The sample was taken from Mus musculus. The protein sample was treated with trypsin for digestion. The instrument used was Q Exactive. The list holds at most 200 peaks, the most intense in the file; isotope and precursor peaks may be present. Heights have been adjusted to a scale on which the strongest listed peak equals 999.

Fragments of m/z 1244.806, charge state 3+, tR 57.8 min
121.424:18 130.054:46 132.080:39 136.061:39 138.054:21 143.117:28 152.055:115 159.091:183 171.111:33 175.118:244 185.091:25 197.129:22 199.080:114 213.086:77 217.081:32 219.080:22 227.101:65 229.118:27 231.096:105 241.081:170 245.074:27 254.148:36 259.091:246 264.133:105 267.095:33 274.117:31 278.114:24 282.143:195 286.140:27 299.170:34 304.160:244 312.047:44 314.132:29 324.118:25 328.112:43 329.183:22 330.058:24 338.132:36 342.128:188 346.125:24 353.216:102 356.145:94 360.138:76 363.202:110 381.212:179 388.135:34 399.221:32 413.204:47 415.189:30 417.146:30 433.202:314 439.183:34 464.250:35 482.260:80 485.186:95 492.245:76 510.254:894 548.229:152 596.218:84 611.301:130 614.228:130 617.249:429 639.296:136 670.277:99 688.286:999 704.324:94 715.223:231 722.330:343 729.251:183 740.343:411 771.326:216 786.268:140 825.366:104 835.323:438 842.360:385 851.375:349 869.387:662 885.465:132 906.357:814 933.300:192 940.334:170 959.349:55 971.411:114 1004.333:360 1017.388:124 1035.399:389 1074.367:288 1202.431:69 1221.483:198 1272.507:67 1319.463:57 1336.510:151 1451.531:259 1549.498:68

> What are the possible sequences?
{"EETPPSVEPEEEEDTEDAGLDDWEAM(+15.99)AS(+79.97)DEER": 0.99}

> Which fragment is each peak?
175.12	y1 +R
304.16	y2 +E
433.20	y3 +E
548.23	y4 +D
715.22	y5 +S(+79.97)
786.27	y6 +A
933.30	y7 +M(+15.99)
1004.33	y8 +A
1319.46	y10 +WE
1549.50	y12 +DD
259.09	b2 +EE
360.14	b3 +T
740.34	b7
869.39	b8 +E
415.19	y3-H2O
617.25	y5-H3PO4
688.29	y6-H3PO4
835.32	y7-H3PO4
906.36	y8-H3PO4
940.33	y8-CH4SO
1035.40	y9-H3PO4
1221.48	y10-H3PO4
1336.51	y11-H3PO4
1451.53	y12-H3PO4
241.08	b2-H2O
342.13	b3-H2O
439.18	b4-H2O
722.33	b7-H2O
851.38	b8-H2O
231.10	a2
143.12	internal GL-CO
171.11	internal GL
185.09	internal PS
217.08	internal DT
219.08	internal AM(+15.99)
227.10	internal EP
229.12	internal VE
245.07	internal ED
264.13	internal PPS-H2O
282.14	internal PPS
286.14	internal GLD
328.11	internal EDT-H2O
338.13	internal EPE-H2O
346.13	internal EDT
356.15	internal EPE
381.21	internal PPSV
388.14	internal EEE
413.20	internal PSVE
485.19	internal EPEE
510.25	internal PPSVE
614.23	internal PEEEE
639.30	internal PSVEPE
729.25	internal PEEEED
159.09	imm. W

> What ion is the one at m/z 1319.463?
m/z 1319.463 represents y10, namely the last 10 residues (WEAMASDEER), charge 1+.

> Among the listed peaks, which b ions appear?
b2, b3, b7 and b8.

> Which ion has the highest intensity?
The peak at m/z 688.286 comes from y6-H3PO4, that is, the last 6 residues (ASDEER), charge 1+ after loss of phosphoric acid.